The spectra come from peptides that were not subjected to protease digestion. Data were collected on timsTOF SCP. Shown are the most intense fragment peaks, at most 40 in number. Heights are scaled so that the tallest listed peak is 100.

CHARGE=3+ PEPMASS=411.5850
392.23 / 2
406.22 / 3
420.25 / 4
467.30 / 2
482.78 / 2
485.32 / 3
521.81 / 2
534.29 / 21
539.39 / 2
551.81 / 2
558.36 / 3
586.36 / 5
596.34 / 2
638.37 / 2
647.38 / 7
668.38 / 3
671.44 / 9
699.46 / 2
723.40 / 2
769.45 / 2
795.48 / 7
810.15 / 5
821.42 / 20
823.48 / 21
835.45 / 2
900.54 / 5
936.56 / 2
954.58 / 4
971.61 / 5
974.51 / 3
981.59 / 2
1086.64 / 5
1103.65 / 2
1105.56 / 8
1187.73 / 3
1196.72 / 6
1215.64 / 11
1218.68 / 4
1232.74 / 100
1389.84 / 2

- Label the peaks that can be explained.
  1232.74 [parent], 534.29 [y5], 795.48 [b7-H2O], 647.38 [y6], 586.36 [b5], 900.54 [b8], 1086.64 [b10], 420.25 [y4], 485.32 [b4], 699.46 [b6], 981.59 [b9-H2O], 467.30 [b4-H2O], 835.45 [y8]

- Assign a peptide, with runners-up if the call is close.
  RIKSTLNSVSK (confidence 99%)